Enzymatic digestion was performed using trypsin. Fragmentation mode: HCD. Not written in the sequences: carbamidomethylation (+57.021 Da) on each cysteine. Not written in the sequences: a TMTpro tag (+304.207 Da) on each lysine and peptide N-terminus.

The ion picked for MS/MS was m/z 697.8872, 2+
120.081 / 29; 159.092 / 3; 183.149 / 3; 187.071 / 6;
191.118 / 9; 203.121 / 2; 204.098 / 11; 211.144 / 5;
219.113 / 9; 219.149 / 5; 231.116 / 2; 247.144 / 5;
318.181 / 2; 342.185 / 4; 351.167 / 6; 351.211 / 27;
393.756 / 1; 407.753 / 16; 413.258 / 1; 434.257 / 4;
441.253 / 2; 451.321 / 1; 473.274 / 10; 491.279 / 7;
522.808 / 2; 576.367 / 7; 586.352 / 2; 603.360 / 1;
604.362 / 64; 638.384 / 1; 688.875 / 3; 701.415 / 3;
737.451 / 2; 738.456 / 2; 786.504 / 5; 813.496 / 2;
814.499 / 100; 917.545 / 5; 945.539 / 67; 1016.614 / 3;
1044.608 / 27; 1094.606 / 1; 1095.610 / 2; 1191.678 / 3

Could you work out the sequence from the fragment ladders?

A neutral mass of 1393.760 Da follows from the precursor at m/z 697.8872 with charge 2+.

Reading from the N-terminal end, the b series starts at a proton (1.007):
b1 434.257: +433.250 = E with the terminal +304.21
b2 491.279: +57.022 = G
b3 604.362: +113.083 = L/I
b4 701.415: +97.053 = P
b5 814.499: +113.084 = L/I
b6 945.539: +131.040 = M
b7 1044.608: +99.069 = V
b8 1191.678: +147.070 = F
Last b -> MH+ - H2O (whole peptide): 185.08 = perhaps A + N, or G + Q (order unknown)

Partial sequence: EGLPLMVF[185.08]. L is written for L/I.

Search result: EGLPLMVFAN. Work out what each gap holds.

185.08 Da is AN, whose residues add up to 185.080.
Peptide mass: 1393.760 Da (calculated).

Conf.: 99%
Fragment assignments:
120.081	Imm-F
183.149	int LP-CO
187.071	y(2)-NH3
191.118	int FA-CO
203.121	int MV-CO
204.098	y(2)
211.144	int LP
219.113	int FA
219.149	int VF-CO
231.116	int MV
247.144	int VF
318.181	int VFA
342.185	int PLM
351.167	y(3)
434.257	b(1)
441.253	int PLMV
491.279	b(2)
576.367	a(3)
586.352	b(3)-H2O
604.362	b(3)
701.415	b(4)
786.504	a(5)
814.499	b(5)
917.545	a(6)
945.539	b(6)
1016.614	a(7)
1044.608	b(7)
1191.678	b(8)